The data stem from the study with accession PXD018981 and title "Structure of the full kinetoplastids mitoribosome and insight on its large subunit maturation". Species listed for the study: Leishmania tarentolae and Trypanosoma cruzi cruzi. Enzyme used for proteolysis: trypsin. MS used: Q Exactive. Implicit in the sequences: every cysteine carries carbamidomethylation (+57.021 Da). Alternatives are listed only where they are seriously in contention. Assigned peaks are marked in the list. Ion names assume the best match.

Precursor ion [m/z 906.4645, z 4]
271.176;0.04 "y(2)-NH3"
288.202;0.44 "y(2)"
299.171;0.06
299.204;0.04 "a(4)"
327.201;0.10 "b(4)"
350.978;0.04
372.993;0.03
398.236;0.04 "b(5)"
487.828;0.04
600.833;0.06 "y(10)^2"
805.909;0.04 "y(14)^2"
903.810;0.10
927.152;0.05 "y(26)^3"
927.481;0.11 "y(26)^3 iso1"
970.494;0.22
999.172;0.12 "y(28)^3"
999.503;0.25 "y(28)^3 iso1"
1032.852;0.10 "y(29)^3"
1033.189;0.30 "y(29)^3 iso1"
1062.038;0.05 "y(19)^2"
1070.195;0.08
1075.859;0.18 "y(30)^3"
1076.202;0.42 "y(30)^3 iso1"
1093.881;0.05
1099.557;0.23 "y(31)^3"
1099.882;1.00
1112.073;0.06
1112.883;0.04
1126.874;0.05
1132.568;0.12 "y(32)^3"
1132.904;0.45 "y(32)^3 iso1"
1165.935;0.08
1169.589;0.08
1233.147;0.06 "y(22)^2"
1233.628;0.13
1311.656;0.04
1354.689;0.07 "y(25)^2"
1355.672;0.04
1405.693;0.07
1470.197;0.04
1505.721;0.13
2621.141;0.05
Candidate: GAVVAETSEASGVKDVALQEASHGEQRTVEALDLR
Confidence in the match: good
Close rivals: none in contention
PTMs: none; Chemical formula: C151H252N46O57; Mass error: +1.5 ppm; Explained intensity: 57%; Bonds covered: 12 of 34; Protein's organism: Trypanosoma cruzi; Order taken from the database: G1-V3, S8-E9, S11-V13, K14-V16, A17-A21, S22-E25, Q26-D33, L34-R35